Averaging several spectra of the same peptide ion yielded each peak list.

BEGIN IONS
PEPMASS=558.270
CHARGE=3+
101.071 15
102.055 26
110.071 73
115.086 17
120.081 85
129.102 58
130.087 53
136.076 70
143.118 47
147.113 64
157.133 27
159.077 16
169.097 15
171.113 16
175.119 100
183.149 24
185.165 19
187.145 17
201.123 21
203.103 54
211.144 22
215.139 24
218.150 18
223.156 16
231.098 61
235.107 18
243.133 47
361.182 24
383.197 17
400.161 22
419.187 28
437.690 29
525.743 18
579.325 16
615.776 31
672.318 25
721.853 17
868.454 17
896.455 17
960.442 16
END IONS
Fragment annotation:
- y1+, 175.12
- y4+, 579.33
- y6++, 383.20
- y11++, 615.78
- y12++, 672.32
- y13++, 721.85
- b2+, 231.10
- a2+, 203.10
- immonium Q, 101.07
- immonium E, 102.06
- immonium Y, 136.08
Rank 1: TEVIALGDAGEQLYR + a potassium ion in place of a proton (+37.956 Da) (site open)
Estimated confidence: 90%
Species: Escherichia coli

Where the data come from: The biological source of the sample is Escherichia coli. Fragmentation by HCD.